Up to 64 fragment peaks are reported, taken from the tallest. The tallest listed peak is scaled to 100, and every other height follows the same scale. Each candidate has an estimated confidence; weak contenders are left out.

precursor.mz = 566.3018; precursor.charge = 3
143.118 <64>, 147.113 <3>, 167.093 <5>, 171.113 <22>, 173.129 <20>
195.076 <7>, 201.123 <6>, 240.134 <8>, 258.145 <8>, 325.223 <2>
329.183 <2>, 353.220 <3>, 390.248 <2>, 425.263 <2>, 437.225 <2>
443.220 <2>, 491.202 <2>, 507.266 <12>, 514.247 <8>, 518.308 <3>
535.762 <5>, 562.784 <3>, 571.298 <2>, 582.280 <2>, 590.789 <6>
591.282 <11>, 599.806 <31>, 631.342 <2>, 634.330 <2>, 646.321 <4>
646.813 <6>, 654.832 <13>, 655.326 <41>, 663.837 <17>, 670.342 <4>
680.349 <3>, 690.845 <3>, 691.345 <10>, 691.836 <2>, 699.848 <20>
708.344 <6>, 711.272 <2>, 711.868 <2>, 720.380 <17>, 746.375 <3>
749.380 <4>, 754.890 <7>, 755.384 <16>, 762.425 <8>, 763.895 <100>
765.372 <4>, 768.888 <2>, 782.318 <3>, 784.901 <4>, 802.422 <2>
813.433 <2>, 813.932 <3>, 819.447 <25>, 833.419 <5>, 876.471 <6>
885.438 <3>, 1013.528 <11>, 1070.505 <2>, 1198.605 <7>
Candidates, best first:
* AVSLQGQH[Carbamidomethyl]GPFQSRK | leaning
Precursor neutral mass: 1695.884 Da
Annotation:
143.118 <64> a2, 147.113 <3> y1, 167.093 <5> ?, 171.113 <22> b2, 173.129 <20> internal-SL-28
195.076 <7> ?, 201.123 <6> internal-SL, 240.134 <8> b3-18, 258.145 <8> b3, 325.223 <2> ?
329.183 <2> internal-SLQ, 353.220 <3> b4-18, 390.248 <2> y3, 425.263 <2> ?, 437.225 <2> ?
443.220 <2> ?, 491.202 <2> ?, 507.266 <12> y8^2, 514.247 <8> ?, 518.308 <3> y4
535.762 <5> ?, 562.784 <3> y9-17^2, 571.298 <2> y9^2, 582.280 <2> ?, 590.789 <6> ?
591.282 <11> ?, 599.806 <31> y10^2, 631.342 <2> ?, 634.330 <2> ?, 646.321 <4> ?
646.813 <6> ?, 654.832 <13> y11-18^2, 655.326 <41> y11-17^2, 663.837 <17> y11^2, 670.342 <4> ?
680.349 <3> ?, 690.845 <3> ?, 691.345 <10> ?, 691.836 <2> ?, 699.848 <20> ?
708.344 <6> ?, 711.272 <2> ?, 711.868 <2> y12-17^2, 720.380 <17> y12^2, 746.375 <3> ?
749.380 <4> ?, 754.890 <7> y13-18^2, 755.384 <16> y13-17^2, 762.425 <8> y6, 763.895 <100> y13^2
765.372 <4> ?, 768.888 <2> ?, 782.318 <3> ?, 784.901 <4> ?, 802.422 <2> y7-17
813.433 <2> y14^2, 813.932 <3> y14^2 isotope, 819.447 <25> y7, 833.419 <5> ?, 876.471 <6> ?
885.438 <3> ?, 1013.528 <11> y8, 1070.505 <2> ?, 1198.605 <7> y10

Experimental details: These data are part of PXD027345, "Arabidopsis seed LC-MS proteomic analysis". The sample under study is from Arabidopsis thaliana. Sample conditions: strain: Columbia-0; material: germinating seeds; genotype: wild type; extract: total protein, chloroform/methanol precipitation, tryptic digest. Digestion of the proteins employed trypsin. The instrument was Q Exactive HF, and the fragmentation method was HCD.